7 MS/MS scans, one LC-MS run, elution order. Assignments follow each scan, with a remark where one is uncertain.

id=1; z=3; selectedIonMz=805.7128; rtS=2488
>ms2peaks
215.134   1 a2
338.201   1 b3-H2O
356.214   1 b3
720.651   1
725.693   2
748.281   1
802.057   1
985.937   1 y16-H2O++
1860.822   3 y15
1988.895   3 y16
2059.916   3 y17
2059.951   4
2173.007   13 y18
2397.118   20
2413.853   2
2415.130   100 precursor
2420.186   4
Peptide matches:
* ELLAQNAQHKDWAC(cam)TEELMK, 60%
* something else, 40%

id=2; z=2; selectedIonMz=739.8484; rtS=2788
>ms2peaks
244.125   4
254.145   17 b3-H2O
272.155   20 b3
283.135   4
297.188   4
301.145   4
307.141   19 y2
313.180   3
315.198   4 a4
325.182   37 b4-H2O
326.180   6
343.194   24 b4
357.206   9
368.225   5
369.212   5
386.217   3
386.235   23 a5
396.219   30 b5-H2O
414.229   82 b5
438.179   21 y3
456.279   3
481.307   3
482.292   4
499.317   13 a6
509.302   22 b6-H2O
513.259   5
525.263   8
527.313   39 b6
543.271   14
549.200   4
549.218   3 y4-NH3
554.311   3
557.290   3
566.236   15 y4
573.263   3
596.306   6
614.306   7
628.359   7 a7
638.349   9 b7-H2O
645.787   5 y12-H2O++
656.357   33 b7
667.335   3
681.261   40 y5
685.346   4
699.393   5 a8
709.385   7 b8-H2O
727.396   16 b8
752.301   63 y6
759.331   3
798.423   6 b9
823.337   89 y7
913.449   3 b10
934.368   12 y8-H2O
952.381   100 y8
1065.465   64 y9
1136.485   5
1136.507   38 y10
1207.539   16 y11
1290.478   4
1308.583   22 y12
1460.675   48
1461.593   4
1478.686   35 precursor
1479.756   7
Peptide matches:
* GLTAAIEAADQMC(cam)K, 99%
Theoretical neutral mass: 1477.6905 Da
Precursor mass error: -5.6 ppm
Intensity explained: 83%
Cleavages seen: 11 of 13
Residues whose order the peaks leave open: G1-L2, C13-K14

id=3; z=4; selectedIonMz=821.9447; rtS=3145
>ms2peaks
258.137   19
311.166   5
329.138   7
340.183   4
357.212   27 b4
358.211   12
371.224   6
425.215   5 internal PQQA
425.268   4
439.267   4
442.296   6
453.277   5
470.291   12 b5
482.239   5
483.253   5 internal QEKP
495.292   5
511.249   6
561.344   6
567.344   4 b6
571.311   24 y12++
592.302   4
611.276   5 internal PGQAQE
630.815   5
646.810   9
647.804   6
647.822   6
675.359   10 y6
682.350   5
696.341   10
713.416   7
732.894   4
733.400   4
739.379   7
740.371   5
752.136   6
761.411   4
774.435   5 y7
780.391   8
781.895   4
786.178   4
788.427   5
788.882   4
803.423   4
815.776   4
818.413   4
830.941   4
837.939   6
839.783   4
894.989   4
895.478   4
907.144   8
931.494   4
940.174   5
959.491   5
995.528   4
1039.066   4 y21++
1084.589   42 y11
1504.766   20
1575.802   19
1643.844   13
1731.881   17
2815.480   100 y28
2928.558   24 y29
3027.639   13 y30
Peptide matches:
* SGIVLPGQAQEKPQQAEVIAVGPGGVVDGKEVK, 90%
Theoretical neutral mass: 3283.7776 Da
Precursor mass error: -8.5 ppm
Intensity explained: 46%
Cleavages seen: 9 of 32
Residues whose order the peaks leave open: S1-I3, G7-K12, P13-V21, P23-V26, D28-K33

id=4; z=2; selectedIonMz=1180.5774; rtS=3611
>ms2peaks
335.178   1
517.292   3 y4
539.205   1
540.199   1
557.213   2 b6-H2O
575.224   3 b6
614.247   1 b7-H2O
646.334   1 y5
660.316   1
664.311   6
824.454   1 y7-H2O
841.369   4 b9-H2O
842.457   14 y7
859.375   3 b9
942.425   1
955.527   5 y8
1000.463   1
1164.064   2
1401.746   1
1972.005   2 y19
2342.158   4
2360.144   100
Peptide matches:
* EDGSSVGNITGSSDVLPVEEQLK, 90%
Theoretical neutral mass: 2359.1391 Da
Precursor mass error: +0.5 ppm
Intensity explained: 24%
Cleavages seen: 7 of 22
Residues whose order the peaks leave open: E1-S4, S5-V6, G7-I9, T10-V15, P17-V18, E20-K23

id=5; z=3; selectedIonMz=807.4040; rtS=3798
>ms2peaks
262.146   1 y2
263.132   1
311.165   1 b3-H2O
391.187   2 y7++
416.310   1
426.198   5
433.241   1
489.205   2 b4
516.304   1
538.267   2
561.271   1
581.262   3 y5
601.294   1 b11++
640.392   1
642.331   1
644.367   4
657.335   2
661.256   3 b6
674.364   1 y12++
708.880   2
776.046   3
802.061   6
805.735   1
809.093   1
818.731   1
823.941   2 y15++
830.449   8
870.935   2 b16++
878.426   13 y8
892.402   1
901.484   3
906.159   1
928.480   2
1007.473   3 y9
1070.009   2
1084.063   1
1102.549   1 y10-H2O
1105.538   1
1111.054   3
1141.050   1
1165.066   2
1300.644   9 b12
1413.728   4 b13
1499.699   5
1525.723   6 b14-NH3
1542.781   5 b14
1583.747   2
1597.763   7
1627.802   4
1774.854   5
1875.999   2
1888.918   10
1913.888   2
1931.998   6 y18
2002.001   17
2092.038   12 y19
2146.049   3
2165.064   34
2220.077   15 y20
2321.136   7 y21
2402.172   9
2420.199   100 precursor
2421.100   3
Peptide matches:
* VTQC(cam)GDIEGLKVIEPTVFGDSR, 99%
Theoretical neutral mass: 2419.2053 Da
Precursor mass error: -6.3 ppm
Intensity explained: 55%
Cleavages seen: 15 of 21
Residues whose order the peaks leave open: G5-D6, E8-L10, F18-D20, S21-R22

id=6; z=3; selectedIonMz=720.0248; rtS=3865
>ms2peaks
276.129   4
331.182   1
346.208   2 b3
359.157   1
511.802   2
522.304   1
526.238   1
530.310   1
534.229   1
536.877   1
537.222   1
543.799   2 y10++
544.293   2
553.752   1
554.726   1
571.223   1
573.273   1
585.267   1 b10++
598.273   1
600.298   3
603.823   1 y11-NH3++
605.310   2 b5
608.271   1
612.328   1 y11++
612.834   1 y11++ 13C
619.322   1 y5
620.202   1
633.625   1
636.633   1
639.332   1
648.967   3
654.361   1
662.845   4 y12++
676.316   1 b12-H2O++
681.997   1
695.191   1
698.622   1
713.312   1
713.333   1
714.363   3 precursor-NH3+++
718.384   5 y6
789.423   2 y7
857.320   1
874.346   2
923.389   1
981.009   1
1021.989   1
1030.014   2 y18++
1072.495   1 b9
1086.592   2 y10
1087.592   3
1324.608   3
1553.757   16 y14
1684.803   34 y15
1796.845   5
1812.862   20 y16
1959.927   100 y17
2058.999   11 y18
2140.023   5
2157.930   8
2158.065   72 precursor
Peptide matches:
* VVFQMNDTHPTVAVAELMR, 99%
Theoretical neutral mass: 2157.0711 Da
Precursor mass error: -8.6 ppm
Intensity explained: 80%
Cleavages seen: 12 of 18
Residues whose order the peaks leave open: N6-D7, T11-V12, A15-R19

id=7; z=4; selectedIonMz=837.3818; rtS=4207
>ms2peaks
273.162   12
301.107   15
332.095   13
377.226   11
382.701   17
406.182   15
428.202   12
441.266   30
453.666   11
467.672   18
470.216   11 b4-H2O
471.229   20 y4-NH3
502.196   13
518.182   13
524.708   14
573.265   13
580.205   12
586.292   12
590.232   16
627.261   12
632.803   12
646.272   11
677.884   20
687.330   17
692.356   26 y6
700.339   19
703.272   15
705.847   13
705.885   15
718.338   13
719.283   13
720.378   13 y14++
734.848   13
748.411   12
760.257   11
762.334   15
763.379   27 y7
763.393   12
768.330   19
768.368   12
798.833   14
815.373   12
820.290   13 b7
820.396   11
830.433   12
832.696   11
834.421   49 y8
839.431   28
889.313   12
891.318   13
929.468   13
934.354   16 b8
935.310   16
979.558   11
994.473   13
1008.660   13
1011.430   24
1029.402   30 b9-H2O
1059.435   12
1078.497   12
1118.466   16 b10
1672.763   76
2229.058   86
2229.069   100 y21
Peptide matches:
* ELMNGC(cam)DNLAPEFSEEAIGHNALAAGFQGQR, 60%
* something else, 40%

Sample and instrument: Proteolysis was carried out with trypsin.